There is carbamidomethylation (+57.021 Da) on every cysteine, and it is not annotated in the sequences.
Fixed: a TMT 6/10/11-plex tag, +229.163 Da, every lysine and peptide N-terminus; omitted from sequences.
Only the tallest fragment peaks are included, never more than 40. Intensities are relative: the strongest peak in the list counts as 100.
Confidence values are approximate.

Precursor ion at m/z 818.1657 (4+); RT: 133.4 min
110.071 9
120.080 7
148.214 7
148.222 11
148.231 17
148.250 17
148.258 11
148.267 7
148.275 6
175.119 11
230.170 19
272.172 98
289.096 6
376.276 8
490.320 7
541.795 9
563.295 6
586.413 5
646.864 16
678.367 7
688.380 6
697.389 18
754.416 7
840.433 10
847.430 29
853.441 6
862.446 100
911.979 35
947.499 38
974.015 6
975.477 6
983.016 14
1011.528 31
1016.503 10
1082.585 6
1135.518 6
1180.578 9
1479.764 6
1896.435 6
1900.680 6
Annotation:
175.119  y1 +R
272.172  y2 +P
847.430  y7
1135.518  y9 +CQ
678.367  b4
1082.585  b7 +RFT
541.795  b7^2
646.864  b9^2 +PL
697.389  b10^2 +T
754.416  b11^2 +N
862.446  b13^2 +TD
911.979  b14^2 +V
947.499  b15^2 +A
983.016  b16^2 +A
1011.528  b17^2 +G
688.380  b10-18^2
853.441  b13-18^2
974.015  b16-18^2
289.096  internal CQ
120.080  F immonium
230.170  intact tag
Candidates: {"VYADRFTPLTNTDVAAGLCQPYLSDPR": "confident"}
Modified residues: only the fixed ones
Chemical formula: C142[13C]4H226N37[15N]O45S
Monoisotopic mass: 3268.6390 Da
Intensity explained: 74%
Bond coverage: 14 of 26
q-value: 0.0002
Protein match: D-amino-acid oxidase (DAO, A0ABI8ACL7)
Location: 34-60
Species: Felis catus
Neutral mass: 3268.634 Da
Residues whose order the peaks leave open: V1-D4, R5-T7, P8-L9, T12-D13, C19-Q20, P21-D25

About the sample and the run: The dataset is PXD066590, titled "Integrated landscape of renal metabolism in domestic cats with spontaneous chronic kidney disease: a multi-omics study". The analysed material came from Felis catus. Sample details: material: kidney medulla. enzyme=trypsin. The peptides were measured on Orbitrap Fusion Lumos.